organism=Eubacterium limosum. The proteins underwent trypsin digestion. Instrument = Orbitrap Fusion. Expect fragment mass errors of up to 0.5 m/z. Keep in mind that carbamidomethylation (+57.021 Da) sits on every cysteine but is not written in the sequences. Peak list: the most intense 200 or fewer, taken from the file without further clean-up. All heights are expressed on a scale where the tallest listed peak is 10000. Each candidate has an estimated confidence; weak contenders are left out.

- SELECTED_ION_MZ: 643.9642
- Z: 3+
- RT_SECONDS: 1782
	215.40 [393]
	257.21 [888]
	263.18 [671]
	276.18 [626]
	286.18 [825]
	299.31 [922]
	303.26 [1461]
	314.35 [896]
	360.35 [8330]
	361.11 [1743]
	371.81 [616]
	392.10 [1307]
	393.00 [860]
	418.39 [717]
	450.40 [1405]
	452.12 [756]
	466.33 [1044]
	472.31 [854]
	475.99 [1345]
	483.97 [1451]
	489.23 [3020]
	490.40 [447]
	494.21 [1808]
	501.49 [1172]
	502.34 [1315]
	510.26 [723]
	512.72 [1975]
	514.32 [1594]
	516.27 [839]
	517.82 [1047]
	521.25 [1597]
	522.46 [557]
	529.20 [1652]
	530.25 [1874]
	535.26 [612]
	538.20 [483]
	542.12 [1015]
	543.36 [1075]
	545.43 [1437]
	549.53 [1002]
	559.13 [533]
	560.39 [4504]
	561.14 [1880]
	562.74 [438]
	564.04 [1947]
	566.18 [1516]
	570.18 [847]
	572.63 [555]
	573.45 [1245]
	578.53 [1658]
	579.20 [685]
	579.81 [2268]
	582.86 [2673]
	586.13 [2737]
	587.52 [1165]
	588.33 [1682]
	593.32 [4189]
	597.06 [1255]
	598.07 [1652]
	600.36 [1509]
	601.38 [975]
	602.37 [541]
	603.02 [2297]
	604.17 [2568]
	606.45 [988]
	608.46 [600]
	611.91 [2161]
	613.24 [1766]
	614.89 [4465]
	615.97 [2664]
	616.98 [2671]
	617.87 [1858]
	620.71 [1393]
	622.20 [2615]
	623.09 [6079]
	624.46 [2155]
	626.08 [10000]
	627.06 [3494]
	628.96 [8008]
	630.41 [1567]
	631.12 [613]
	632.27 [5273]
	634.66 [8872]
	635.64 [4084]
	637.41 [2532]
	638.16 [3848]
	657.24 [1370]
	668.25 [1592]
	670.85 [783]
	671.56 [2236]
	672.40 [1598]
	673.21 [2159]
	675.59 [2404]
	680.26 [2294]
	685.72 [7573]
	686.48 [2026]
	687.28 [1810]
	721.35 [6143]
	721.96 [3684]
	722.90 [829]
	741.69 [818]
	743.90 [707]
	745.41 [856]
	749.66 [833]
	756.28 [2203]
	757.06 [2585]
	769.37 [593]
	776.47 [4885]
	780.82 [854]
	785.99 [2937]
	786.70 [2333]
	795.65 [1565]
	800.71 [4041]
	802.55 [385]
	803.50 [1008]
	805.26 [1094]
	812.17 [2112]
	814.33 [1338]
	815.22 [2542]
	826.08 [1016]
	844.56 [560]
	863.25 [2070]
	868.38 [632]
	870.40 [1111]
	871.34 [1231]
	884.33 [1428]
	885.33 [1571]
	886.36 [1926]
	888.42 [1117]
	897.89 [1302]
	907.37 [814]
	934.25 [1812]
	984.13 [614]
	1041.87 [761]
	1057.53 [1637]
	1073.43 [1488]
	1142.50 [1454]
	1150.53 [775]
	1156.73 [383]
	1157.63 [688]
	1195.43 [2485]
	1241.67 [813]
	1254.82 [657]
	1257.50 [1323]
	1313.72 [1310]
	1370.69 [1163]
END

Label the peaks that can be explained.
360.35 = y3, 685.72 = b13^2+ or b6, 721.35 = b14^2+, 560.39 = y5, 638.16 = precursor-H2O^3+, 489.23 = y4, 785.99 = b15^2+, 680.26 = y13^2+, 1057.53 = b10, 303.26 = y2, 1257.50 = b12, 871.34 = b8, 1370.69 = b13, 743.90 = y14^2+, 1157.63 = y11-NH3, 490.40 = y4 isotope, 802.55 = y7

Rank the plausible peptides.
DAEQQIADGEAELAEGQR
Chance of being right: 99%

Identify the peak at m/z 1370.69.
The ion observed at m/z 1370.69 is b13. It represents the first 13 residues (DAEQQIADGEAEL), charge 1+.

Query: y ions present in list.
y2, y3, y4, y5, y7, y13 and y14.

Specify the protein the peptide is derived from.
ABC3 transporter permease C-terminal domain-containing protein (B2M23_01360, A0AAC9QRE9), residues 298 to 315; number of other genes with the same peptide: 1.